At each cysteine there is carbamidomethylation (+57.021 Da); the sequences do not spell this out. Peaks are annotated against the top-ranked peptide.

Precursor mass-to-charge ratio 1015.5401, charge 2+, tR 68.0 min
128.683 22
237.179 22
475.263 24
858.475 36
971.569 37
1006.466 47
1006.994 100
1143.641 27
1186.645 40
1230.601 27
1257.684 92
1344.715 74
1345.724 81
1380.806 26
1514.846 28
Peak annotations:
- 475.263: y5
- 858.475: y9
- 971.569: y10
- 1186.645: y12
- 1257.684: y13
- 1344.715: y14
- 1345.724: y14 13C
Plausible peptides: {"LWSEGLSASQIAAQLGGVSR": "90%"}
Molecular formula: C88H144N26O29 | Calculated monoisotopic mass: 2029.0593 Da | Precursor mass error: +3.1 ppm | Cleavages seen: 6 of 19 | Species: Brucella abortus | Observed mass: 2029.066 Da

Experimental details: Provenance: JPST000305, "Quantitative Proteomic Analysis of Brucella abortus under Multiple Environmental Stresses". The biological source of the sample is Brucella abortus. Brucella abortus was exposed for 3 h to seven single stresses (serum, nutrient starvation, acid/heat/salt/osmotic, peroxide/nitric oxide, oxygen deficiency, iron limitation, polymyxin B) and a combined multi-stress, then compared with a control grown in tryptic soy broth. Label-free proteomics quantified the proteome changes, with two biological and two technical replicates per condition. Experimental condition: strain: 104-M; material: cells. The digesting enzyme was trypsin. Spectra from Q Exactive.